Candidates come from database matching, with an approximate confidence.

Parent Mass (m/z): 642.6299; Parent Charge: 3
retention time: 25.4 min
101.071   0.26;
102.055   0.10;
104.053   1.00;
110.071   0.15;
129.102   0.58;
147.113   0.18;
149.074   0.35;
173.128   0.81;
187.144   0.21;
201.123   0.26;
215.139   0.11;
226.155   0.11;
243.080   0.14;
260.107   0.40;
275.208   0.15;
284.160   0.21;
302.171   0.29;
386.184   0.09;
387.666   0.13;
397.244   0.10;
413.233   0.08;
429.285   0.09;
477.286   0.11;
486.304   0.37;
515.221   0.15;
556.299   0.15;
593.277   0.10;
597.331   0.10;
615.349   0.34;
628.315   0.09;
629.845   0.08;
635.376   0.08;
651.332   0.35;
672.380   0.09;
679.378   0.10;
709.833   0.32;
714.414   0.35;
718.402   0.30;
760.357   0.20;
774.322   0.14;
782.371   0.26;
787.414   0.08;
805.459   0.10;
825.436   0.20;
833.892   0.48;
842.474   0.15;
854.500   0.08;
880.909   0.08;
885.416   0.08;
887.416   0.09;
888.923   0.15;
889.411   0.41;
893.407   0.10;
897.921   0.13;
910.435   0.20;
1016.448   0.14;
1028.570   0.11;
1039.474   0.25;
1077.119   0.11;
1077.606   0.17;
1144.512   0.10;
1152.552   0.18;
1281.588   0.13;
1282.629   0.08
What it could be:
1) MQFTHEIEQMC(+71.04)CVKK	very likely
Elemental formula: C81H132N22O24S4
Theoretical neutral mass: 1924.8668 Da
Intensity explained: 53%
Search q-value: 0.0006
Protein match: NIF system FeS cluster assembly NifU N-terminal domain-containing protein (Amuc_1902, B2UNK0)
Protein's organism: Akkermansia muciniphila
Precursor neutral mass: 1924.868 Da
Order not fixed by the main ion series: H5-E6, C12-V13
Peak annotations: immonium M (104.053) | y1-18 (129.102) | y13(2+) (833.892) | y14-17(2+) (889.411) | b2 (260.107) | y5 (651.332) | y11(2+) (709.833) | y6 (782.371) | immonium Q (101.071) | y8 (1039.474) | y12(2+) (760.357) | y7 (910.435) | y9 (1152.552) | y1 (147.113) | y2 (275.208) | internal-FTHE (515.221) | immonium H (110.071) | y14-18(2+) (888.923) | b8 (1016.448) | b2-17 (243.080) | b6 (774.322) | y14(2+) (897.921) | b6(2+) (387.666) | y4 (477.286) | immonium E (102.055) | b9 (1144.512) | y7-17 (893.407) | internal-FTH (386.184) | b7 (887.416)

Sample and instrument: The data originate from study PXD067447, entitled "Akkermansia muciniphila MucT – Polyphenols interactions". The origin of the sample is Akkermansia muciniphila ATCC BAA-835. Conditions of this sample: strain: MucT (ATCC BAA-835); material: cells; medium: basal medium; treatment: vehicle control; time: 21 h. Peptides were generated by digestion with trypsin. Run on Orbitrap Exploris 480, fragmented with HCD.